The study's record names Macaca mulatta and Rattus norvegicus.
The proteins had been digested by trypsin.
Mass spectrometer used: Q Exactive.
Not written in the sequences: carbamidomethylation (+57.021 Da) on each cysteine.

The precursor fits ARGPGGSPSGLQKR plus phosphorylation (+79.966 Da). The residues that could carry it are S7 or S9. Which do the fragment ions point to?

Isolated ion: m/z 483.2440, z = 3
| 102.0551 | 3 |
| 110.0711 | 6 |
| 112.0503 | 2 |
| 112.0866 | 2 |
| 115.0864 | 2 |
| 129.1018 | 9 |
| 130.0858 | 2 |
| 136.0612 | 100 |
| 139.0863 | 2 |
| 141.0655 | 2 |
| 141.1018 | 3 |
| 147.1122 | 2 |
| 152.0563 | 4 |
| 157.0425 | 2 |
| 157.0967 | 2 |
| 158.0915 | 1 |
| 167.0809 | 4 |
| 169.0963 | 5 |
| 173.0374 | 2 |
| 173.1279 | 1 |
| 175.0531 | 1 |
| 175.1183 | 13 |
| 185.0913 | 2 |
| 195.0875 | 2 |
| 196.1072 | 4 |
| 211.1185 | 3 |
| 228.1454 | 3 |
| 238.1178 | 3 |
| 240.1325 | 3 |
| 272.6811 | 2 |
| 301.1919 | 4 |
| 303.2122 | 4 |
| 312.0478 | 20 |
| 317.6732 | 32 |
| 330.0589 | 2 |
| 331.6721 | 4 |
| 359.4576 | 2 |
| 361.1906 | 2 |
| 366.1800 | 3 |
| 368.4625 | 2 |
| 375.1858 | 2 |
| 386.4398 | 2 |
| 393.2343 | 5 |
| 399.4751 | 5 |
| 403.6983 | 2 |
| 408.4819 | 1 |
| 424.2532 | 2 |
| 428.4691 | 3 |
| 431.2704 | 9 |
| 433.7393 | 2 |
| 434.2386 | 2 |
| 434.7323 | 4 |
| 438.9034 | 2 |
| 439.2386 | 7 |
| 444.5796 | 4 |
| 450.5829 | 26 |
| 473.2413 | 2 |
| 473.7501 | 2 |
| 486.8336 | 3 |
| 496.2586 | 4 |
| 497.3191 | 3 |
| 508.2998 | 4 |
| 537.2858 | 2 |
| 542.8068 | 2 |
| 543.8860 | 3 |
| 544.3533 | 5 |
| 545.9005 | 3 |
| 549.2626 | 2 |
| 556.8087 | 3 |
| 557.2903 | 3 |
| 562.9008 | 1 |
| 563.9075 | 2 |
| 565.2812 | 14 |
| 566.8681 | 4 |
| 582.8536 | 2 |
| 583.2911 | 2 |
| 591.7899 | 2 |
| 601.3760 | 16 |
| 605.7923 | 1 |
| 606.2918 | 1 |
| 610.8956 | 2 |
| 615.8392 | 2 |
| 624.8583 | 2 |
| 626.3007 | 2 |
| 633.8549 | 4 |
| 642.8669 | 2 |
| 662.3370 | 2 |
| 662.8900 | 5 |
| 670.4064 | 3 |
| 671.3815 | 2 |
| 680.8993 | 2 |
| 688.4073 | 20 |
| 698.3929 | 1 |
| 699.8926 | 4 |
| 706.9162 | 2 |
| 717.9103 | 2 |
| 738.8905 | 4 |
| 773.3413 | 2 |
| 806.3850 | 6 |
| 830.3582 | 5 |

The modification is placed on S7, which gives ARGPGGS(+79.97)PSGLQKR. y(7)^2 at 393.2343 and y(6) at 688.4073 can be explained by S7 but not by S9.

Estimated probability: 99%
Assignments: 175.1183 y(1); 303.2122 y(2); 431.2704 y(3); 544.3533 y(4); 272.6811 y(4)^2; 601.3760 y(5); 301.1919 y(5)^2; 688.4073 y(6); 393.2343 y(7)^2; 228.1454 b(2); 439.2386 b(5); 496.2586 b(6); 158.0915 y(1)-NH3; 671.3815 y(6)-NH3; 211.1185 b(2)-NH3; 565.2812 b(7)-H3PO4; 662.3370 b(8)-H3PO4; 331.6721 b(8)-H3PO4^2; 375.1858 b(9)-H3PO4^2; 806.3850 b(10)-H3PO4; 403.6983 b(10)-H3PO4^2; 450.5829 precursor-H3PO4^3; 112.0866 Imm-R-NH3